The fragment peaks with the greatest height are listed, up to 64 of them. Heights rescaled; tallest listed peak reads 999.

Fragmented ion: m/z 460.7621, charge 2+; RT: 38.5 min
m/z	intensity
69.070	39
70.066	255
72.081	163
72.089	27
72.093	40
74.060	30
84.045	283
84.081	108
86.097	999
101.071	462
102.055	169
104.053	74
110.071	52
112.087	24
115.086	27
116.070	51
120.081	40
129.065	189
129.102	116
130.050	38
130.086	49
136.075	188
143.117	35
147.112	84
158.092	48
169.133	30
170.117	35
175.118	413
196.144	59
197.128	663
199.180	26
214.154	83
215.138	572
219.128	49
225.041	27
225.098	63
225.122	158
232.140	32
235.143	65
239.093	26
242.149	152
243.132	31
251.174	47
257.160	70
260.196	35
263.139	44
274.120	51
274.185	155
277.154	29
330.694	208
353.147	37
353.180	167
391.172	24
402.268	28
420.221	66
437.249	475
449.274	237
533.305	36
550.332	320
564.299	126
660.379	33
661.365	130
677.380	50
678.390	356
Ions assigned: y1 +R at 175.118 | y2 +V at 274.185 | y3 +Y at 437.249 | y4 +I at 550.332 | y5 +Q at 678.390 | b2 +EI at 243.132 | y1-NH3 at 158.092 | y2-NH3 at 257.160 | y3-NH3 at 420.221 | y4-NH3 at 533.305 | y5-NH3 at 661.365 | b2-H2O at 225.122 | b3-H2O at 353.180 | a1 at 102.055 | a2 at 215.138 | internal IQ-CO at 214.154 | internal YV-CO at 235.143 | internal IQ at 242.149 | internal YV at 263.139 | internal IY at 277.154 | imm(V) at 72.081 | imm(E-H2O) at 84.045 | imm(L/I) at 86.097 | imm(Q) at 101.071 | imm(R-NH3) at 112.087 | imm(Y) at 136.075
Peptide: EIQIYVR [0.99]
Modified residues: none | Chemical formula: C42H69N11O12 | Calculated monoisotopic mass: 919.5127 Da | Precursor error: -3.3 ppm | Bond coverage: 5 of 6 | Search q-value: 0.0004 | Protein match: Addiction module killer protein (NITMOv2_0924, A0A0K2G8S4) | Position in protein: 9-15 | Neutral mass: 919.510 Da | Residues the ladder does not order: E1-I2

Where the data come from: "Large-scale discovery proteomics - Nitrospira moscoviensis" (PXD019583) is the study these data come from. Sample source (organism): Nitrospira moscoviensis. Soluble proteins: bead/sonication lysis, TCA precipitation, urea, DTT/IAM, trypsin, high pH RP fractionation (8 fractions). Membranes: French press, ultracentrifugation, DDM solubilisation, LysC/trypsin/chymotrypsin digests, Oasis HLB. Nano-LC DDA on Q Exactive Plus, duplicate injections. Sample details: run type: fraction series; strain: M-1; genome: NZ_CP011801.1; material: cells; medium: NOB mineral salts medium with nitrite; setting: membrane bioreactor, steady state; extract: soluble protein fraction, high pH reversed-phase fractionated; fraction: high pH fraction 3. Proteins were cut into peptides with trypsin.